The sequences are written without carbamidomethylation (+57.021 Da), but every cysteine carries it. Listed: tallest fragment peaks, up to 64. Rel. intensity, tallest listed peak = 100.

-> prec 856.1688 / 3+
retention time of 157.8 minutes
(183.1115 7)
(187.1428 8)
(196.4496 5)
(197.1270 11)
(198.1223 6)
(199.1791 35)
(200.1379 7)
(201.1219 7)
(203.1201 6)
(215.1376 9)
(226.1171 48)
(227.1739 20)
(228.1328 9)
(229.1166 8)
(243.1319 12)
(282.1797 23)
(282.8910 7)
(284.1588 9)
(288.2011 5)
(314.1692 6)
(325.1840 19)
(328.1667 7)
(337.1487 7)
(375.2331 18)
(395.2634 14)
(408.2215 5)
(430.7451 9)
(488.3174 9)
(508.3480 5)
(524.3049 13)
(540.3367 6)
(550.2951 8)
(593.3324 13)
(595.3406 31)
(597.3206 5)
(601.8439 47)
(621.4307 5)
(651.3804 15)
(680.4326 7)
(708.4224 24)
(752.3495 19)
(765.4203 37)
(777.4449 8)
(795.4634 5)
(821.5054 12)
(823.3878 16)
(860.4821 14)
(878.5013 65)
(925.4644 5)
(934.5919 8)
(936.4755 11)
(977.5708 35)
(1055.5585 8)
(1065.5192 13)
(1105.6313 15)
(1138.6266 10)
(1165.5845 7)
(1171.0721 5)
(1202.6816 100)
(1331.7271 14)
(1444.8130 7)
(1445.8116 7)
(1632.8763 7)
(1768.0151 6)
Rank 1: LIPALLEALSTLEPQVLNYLSLR
Certainty: very high
Mods: none | Molecular formula: C119H200N28O34 | Calculated mass: 2565.4782 Da | Mass error: +2.5 ppm | Intensity explained: 75% | Bond coverage: 17 of 22 | Taxon: Sparus aurata | Residues the ladder does not order: P3-A4, E7-A8, S10-T11, L22-R23
Matched peaks:
(183.1115 7) = int. LS-H2O
(187.1428 8) = int. TL-CO
(196.4496 5) = ?
(197.1270 11) = int. TL-H2O
(198.1223 6) = int. PQ-CO
(199.1791 35) = a2
(200.1379 7) = int. QV-CO
(201.1219 7) = int. LS
(203.1201 6) = ?
(215.1376 9) = int. TL
(226.1171 48) = int. PQ
(227.1739 20) = b2
(228.1328 9) = int. QV
(229.1166 8) = ?
(243.1319 12) = int. LE
(282.1797 23) = int. IPA
(282.8910 7) = ?
(284.1588 9) = ?
(288.2011 5) = y2
(314.1692 6) = int. LEA
(325.1840 19) = int. PQV
(328.1667 7) = ?
(337.1487 7) = ?
(375.2331 18) = y3
(395.2634 14) = b4
(408.2215 5) = ?
(430.7451 9) = ?
(488.3174 9) = y4
(508.3480 5) = b5
(524.3049 13) = int. PALLE
(540.3367 6) = ?
(550.2951 8) = ?
(593.3324 13) = y10-NH3(2+)
(595.3406 31) = int. PALLEA
(597.3206 5) = ?
(601.8439 47) = y10(2+)
(621.4307 5) = b6
(651.3804 15) = y5
(680.4326 7) = ?
(708.4224 24) = ?
(752.3495 19) = ?
(765.4203 37) = y6
(777.4449 8) = ?
(795.4634 5) = ?
(821.5054 12) = b8
(823.3878 16) = ?
(860.4821 14) = ?
(878.5013 65) = y7
(925.4644 5) = ?
(934.5919 8) = b9
(936.4755 11) = ?
(977.5708 35) = y8
(1055.5585 8) = ?
(1065.5192 13) = ?
(1105.6313 15) = y9
(1138.6266 10) = ?
(1165.5845 7) = ?
(1171.0721 5) = ?
(1202.6816 100) = y10
(1331.7271 14) = y11
(1444.8130 7) = y12
(1445.8116 7) = y12 M+1
(1632.8763 7) = y14
(1768.0151 6) = ?

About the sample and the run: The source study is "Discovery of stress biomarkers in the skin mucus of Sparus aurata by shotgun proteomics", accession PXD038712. Organism: Sparus aurata. Conditions of this sample: material: skin mucus; treatment: hypoxia. Digest: trypsin. Recorded on Q Exactive.